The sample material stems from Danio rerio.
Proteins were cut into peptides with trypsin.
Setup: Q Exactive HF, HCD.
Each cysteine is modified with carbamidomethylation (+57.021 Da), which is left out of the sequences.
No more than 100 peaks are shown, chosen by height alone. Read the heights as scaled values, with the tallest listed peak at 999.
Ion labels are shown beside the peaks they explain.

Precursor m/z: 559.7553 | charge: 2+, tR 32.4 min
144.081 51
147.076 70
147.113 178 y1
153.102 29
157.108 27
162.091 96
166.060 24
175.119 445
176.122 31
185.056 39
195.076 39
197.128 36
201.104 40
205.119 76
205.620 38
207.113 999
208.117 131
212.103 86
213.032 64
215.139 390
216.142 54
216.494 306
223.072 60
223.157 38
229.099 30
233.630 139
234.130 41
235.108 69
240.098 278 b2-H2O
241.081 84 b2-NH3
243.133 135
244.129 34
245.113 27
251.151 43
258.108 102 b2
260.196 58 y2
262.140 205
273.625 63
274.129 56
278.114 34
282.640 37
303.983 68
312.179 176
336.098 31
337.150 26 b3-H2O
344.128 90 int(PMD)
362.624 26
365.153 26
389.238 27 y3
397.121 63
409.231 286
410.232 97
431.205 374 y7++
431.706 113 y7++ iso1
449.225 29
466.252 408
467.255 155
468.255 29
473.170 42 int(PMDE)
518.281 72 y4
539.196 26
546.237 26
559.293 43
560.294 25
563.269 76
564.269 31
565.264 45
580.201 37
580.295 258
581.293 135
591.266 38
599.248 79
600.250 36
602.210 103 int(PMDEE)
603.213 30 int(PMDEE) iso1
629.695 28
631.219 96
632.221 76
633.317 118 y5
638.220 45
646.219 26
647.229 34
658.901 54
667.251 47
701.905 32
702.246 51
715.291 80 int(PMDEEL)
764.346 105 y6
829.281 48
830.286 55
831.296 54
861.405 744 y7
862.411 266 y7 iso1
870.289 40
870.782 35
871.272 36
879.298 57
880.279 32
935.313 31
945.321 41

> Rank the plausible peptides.
EQPMDEELK
Confidence: very strong
Close rivals: none

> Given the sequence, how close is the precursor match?
Compared with the calculated m/z (559.7553), the error amounts to -0.1 ppm.

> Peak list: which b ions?
b2.

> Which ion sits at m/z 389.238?
Assignment for m/z 389.238: y3, i.e. the last 3 residues (ELK), charge 1+.